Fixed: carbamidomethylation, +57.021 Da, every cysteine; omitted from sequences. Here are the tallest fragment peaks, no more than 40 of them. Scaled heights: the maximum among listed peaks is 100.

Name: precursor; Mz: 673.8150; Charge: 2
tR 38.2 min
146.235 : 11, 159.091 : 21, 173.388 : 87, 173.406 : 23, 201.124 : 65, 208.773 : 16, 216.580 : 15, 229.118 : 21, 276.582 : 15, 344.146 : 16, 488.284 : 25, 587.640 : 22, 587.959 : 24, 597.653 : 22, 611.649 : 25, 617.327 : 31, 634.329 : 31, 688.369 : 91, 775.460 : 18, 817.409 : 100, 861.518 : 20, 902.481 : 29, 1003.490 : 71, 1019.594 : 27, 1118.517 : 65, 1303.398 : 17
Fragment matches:
ion	m/z
immonium W	159.091
a2	201.124
b2	229.118
b3	344.146
y4	488.284
y5	617.327
y6	688.369
y7	817.409
y8	1003.490
y9	1118.517
Ranking:
1) DLDWEAELAER (99%)
Monoisotopic mass: 1345.6150 Da
Mass error: +0.3 ppm
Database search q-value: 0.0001
Source protein: RNA polymerase-associated protein RapA (rapA, A0A0D8FVN3)
Organism: Ferrimicrobium acidiphilum
Measured neutral mass: 1345.615 Da
Order taken from the database: D1-L2, L8-R11

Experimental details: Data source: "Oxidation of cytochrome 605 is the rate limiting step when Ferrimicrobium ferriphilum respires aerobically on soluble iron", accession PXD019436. The sample material stems from Ferrimicrobium acidiphilum DSM 19497. Sample details: run type: fraction series; strain: DSM 19497; material: cells; fraction: basic reverse phase fraction 04. Proteins were cut into peptides with trypsin. Acquisition details: instrument Orbitrap Fusion, fragmentation HCD.